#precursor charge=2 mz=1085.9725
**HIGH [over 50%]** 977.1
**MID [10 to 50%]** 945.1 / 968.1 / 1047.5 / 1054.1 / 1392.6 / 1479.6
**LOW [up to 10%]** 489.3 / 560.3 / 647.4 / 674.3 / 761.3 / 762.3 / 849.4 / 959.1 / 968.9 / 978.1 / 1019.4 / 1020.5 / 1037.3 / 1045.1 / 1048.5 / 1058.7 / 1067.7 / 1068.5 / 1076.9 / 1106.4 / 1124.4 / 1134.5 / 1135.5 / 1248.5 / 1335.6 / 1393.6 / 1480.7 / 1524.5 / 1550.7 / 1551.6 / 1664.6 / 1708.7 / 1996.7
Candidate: MSPM(ox)GTASGSNSPTSDSASVQR [0.90]; M(ox)SPMGTASGSNSPTSDSASVQR [0.05]
The peaks do not settle the modification site.
Calculated monoisotopic mass: 2169.9267 Da | Matched intensity: 80% | Bonds covered: 15 of 21 | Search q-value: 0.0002 | Neutral mass: 2169.930 Da | Order taken from the database: M1-S2, P3-M4, G5-T6, P13-T14, S19-Q21
Assignments (top candidate): y20++ = 977.1, y10 = 1047.5, y20-H2O++ = 968.1, y14 = 1392.6, y15 = 1479.6, y11 = 1134.5, y6 = 647.4, y10 isotope = 1048.5, y16 = 1550.7, y15 isotope = 1480.7, y13 = 1335.6, b12 = 1124.4, y8 = 849.4, y4 = 489.3, b11 = 1037.3, y12 = 1248.5, y18 = 1708.7, precursor-H2O++ = 1076.9, y14 isotope = 1393.6, b16 = 1524.5, y7 = 762.3, b8-H2O = 761.3, b12-H2O = 1106.4, y16 isotope = 1551.6, y11 isotope = 1135.5, b7-H2O = 674.3, b18-H2O = 1664.6, y5 = 560.3, b11-H2O = 1019.4, b21 = 1996.7

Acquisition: Sample conditions: run type: standard; material: synthetic tryptic peptide pool. Which instrument and fragmentation? Orbitrap Fusion ETD and CID. Low-resolution MS/MS; allow 0.5 m/z on fragment masses. These are synthetic peptides, not a digest.